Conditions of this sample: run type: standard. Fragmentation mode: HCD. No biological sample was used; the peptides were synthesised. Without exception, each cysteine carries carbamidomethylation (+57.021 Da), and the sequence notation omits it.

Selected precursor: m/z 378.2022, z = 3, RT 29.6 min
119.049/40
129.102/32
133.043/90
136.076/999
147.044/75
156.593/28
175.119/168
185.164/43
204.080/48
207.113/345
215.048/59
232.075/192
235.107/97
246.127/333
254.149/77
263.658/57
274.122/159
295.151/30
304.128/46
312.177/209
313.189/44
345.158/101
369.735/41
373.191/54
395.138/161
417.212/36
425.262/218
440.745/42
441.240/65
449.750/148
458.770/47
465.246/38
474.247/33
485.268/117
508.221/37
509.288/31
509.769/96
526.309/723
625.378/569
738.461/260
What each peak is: 133.043 -> immonium C(cam) | 136.076 -> immonium Y | 156.593 -> y2^2+ | 175.119 -> y1 | 204.080 -> internal-AC-CO | 207.113 -> a2 | 232.075 -> internal-AC | 235.107 -> b2 | 246.127 -> internal-CL-CO | 263.658 -> y4^2+ | 274.122 -> internal-CL | 295.151 -> y2-NH3 | 312.177 -> y2 | 313.189 -> y5^2+ | 345.158 -> internal-ACL | 369.735 -> y6^2+ | 373.191 -> internal-CLV | 395.138 -> b3 | 425.262 -> y3 | 440.745 -> y7-H2O^2+ | 441.240 -> y7-NH3^2+ | 449.750 -> y7^2+ | 485.268 -> y8^2+ | 508.221 -> b4 | 509.288 -> y4-NH3 | 526.309 -> y4 | 625.378 -> y5 | 738.461 -> y6
Sequences that fit:
1. YACLVTLHR 0.99
Modifications: only the fixed ones
Calculated monoisotopic mass: 1131.5859 Da
Precursor error: -1.0 ppm
Neutral mass: 1131.585 Da
Order not fixed by the main ion series: none